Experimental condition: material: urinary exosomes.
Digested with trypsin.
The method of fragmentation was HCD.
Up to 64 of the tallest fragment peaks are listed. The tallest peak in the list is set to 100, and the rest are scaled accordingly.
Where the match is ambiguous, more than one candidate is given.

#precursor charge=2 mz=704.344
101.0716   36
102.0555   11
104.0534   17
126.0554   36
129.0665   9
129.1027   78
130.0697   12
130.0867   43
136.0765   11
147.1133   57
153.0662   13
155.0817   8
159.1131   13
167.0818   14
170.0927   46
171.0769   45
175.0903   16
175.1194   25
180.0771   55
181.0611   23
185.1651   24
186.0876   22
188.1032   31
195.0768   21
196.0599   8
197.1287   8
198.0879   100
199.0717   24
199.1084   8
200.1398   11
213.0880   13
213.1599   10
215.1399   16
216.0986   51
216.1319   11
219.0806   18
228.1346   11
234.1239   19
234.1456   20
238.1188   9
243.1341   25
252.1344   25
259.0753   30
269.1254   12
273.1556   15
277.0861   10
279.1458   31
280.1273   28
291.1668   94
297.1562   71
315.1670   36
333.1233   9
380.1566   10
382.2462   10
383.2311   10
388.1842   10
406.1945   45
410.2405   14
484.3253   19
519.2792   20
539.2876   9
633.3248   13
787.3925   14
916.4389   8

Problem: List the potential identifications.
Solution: QSVIEM[Oxidation]ANLDGSK - very strong, 99%

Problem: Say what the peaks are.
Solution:
y1 +K 147.11
y2 +S 234.15
y3 +G 291.17
y4 +D 406.19
y5 +L 519.28
y6 +N 633.32
b2 +QS 216.10
b3 +V 315.17
y1-H2O 129.10
y1-NH3 130.09
y2-H2O 216.13
y3-H2O 273.16
y4-H2O 388.18
y8-CH4SO 787.39
y9-CH4SO 916.44
b2-H2O 198.09
b2-NH3 199.07
b3-H2O 297.16
b4-H2O 410.24
b5-H2O 539.29
a1 101.07
a2 188.10
internal-VI-CO 185.17
internal-AN 186.09
internal-NL-CO 200.14
internal-VI 213.16
internal-IE-CO 215.14
internal-M[Oxidation]A 219.08
internal-NL 228.13
internal-IE 243.13
internal-EM[Oxidation]-H2O 259.08
internal-EM[Oxidation] 277.09
internal-M[Oxidation]AN 333.12
imm(E) 102.06
imm(M) 104.05

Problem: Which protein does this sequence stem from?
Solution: Pro-epidermal growth factor (EGF, P01133), residues 663 to 675.

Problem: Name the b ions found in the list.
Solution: b2 and b3.

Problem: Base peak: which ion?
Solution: The annotation at m/z 198.0879 is b2-H2O, which stands for the first 2 residues (QS), charge 1+ after loss of water.